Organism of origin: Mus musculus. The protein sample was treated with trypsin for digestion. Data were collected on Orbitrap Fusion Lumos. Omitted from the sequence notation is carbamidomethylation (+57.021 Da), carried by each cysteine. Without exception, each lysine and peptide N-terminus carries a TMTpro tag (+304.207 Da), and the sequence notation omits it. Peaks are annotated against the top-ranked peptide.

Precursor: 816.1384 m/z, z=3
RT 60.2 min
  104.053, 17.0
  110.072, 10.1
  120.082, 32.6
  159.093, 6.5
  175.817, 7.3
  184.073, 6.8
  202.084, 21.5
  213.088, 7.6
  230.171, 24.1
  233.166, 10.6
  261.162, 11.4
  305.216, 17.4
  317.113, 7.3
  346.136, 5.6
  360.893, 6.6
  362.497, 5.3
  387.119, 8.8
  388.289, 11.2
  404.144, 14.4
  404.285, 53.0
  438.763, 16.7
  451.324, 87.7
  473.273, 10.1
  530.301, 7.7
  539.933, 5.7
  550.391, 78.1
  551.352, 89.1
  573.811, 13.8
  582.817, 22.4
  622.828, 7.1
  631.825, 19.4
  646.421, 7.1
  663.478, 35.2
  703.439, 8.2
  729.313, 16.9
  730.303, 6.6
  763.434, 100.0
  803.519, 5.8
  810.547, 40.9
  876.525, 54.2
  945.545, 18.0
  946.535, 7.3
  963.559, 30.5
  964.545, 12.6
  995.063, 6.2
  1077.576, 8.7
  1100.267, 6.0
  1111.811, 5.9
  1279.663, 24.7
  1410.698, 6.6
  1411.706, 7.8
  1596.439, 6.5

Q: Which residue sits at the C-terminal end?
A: Lysine, i.e. K.

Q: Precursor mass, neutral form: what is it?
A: 2445.393 Da, found by subtracting 1.00728 from the m/z and multiplying the difference by 3.

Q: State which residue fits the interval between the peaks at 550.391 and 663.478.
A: The interval measures 113.087 and matches leucine or isoleucine (L/I), residue mass 113.084.

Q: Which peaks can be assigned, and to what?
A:
ion	m/z
y1+	451.32
y2+	550.39
y3+	663.48
y4+	810.55
b1+	404.29
b2+	551.35
b4+	763.43
b5+	876.53
b6+	963.56
b9+	1279.66
b10+	1410.70
b6-H2O+	945.55
int SN-H2O	184.07
int SN	202.08
int PD	213.09
int LF-CO	233.17
int LF	261.16
int NSD	317.11
int SNSD	404.14
M immonium	104.05
F immonium	120.08
intact tag	305.22
b10+ M+1	1411.71

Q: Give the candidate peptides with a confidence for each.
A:
* VFPDLSNSDMLLFIVK	99%

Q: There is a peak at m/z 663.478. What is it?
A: m/z 663.478 is labelled y3+, which refers to the last 3 residues (IVK), charge 1+.

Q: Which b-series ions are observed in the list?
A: b1, b2, b4, b5, b6, b9 and b10.

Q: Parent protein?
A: Coiled-coil and C2 domain-containing protein 1A (Cc2d1a, Q8K1A6), residues 641 to 656.